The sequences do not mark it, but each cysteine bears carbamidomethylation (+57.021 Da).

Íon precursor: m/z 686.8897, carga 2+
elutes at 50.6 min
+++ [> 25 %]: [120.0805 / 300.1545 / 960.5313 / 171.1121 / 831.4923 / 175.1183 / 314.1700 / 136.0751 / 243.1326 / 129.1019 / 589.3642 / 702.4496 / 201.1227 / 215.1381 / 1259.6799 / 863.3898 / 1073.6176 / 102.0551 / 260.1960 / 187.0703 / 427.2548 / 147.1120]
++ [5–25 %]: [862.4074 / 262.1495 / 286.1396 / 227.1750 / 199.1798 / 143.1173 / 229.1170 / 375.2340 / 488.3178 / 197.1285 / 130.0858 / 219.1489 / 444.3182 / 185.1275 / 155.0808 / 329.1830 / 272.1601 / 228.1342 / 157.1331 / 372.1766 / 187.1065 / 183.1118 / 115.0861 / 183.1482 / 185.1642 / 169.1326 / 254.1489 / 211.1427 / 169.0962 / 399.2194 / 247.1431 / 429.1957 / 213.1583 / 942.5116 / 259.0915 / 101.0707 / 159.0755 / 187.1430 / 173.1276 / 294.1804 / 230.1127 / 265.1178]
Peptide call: IGELEQ(deam)LTIISR 99%
Formula: C60H105N15O21; Precursor mass error: +2.8 ppm; Neutral mass: 1371.765 Da
Peak assignments:
  102.0551 imm E
  143.1173 a2+
  171.1121 b2+
  175.1183 y1+
  262.1495 y2+
  272.1601 a3+
  300.1545 b3+
  372.1766 int ELE
  375.2340 y3+
  429.1957 int GELE
  488.3178 y4+
  589.3642 y5+
  702.4496 y6+
  831.4923 y7+
  960.5313 y8+
  1073.6176 y9+
  1259.6799 y11+

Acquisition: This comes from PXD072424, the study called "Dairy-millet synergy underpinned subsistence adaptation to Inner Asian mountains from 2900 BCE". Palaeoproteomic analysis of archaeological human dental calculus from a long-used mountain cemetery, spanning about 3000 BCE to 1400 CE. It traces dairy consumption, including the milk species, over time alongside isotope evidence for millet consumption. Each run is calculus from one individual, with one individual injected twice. Sample conditions: organism: Homo sapiens; material: dental calculus; extract: EDTA demineralization, FASP tryptic digest. Protein cleavage by trypsin. The instrument was Q Exactive HF.